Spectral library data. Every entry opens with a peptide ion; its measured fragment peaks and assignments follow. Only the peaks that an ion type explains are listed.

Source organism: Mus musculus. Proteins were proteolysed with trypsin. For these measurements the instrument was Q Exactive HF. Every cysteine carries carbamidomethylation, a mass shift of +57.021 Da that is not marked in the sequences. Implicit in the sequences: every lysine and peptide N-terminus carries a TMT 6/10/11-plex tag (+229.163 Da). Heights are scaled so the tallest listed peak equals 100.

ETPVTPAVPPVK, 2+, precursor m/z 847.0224
169.098 6 internal PA
230.171 48 tag ion
270.145 4 internal TPA
298.177 7 internal TPV
331.218 12 a1
359.213 32 b1
376.276 27 y1
432.267 12 a2
460.261 31 b2
466.269 3 internal PVTPA
475.346 4 y2
572.398 23 y3
628.388 12 a4
656.383 19 b4
669.452 100 y4
729.438 4 a5
739.421 7 b5-H2O
757.431 21 b5
768.520 4 y5
897.526 7 a7
925.522 17 b7
936.609 6 y7
996.596 4 a8
1024.593 7 b8
Estimated confidence: 0.99

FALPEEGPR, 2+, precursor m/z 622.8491
102.056 8 imm(E)
112.087 7 imm(R-NH3)
120.081 12 imm(F)
158.093 9 y1-NH3
175.119 24 y1
230.171 100 tag ion
255.146 14 y2-NH3
312.167 9 y3-NH3
329.193 30 y3
349.244 6 a1
377.239 17 b1
420.281 7 a2
448.277 34 b2
458.237 12 y4
533.367 7 a3
561.361 28 b3
684.332 11 y6
787.459 7 b5
868.456 9 y8
Estimated confidence: 0.99